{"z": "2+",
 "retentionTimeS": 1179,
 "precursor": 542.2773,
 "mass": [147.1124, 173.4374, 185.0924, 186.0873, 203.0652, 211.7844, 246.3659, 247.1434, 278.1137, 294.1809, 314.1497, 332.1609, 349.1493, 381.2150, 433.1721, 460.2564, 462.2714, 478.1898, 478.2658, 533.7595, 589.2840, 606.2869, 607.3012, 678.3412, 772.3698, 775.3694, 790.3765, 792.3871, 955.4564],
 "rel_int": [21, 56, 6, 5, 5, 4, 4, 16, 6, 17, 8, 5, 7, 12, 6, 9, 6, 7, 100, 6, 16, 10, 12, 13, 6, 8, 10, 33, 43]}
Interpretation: KYNAEPSFK (high)
PTMs: none
Molecular formula: C50H74N12O15
Theoretical neutral mass: 1082.5397 Da
Mass error: +0.4 ppm
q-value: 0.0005
Organism: Clostridioides difficile
Precursor neutral mass: 1082.540 Da
Annotation: 147.11 y1+ +K, 294.18 y2+ +F, 381.22 y3+ +S, 478.27 y4+ +P, 607.30 y5+ +E, 678.34 y6+ +A, 792.39 y7+ +N, 955.46 y8+ +Y, 606.29 b5+, 790.38 b7+ +PS, 460.26 y4-H2O+, 775.37 y7-NH3+, 772.37 b7-H2O+, 533.76 precursor-NH3++, 185.09 PS internal, 186.09 NA internal, 278.11 YN internal, 314.15 PSF-H2O internal, 332.16 PSF internal, 349.15 YNA internal, 478.19 YNAE internal

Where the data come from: Origin (species): Clostridioides difficile 630. Sample details: strain: 630; material: cell lysate; extract: RNA-bait pull-down eluate (streptavidin beads). The protease used was trypsin. Spectra were recorded on Orbitrap Fusion using HCD fragmentation.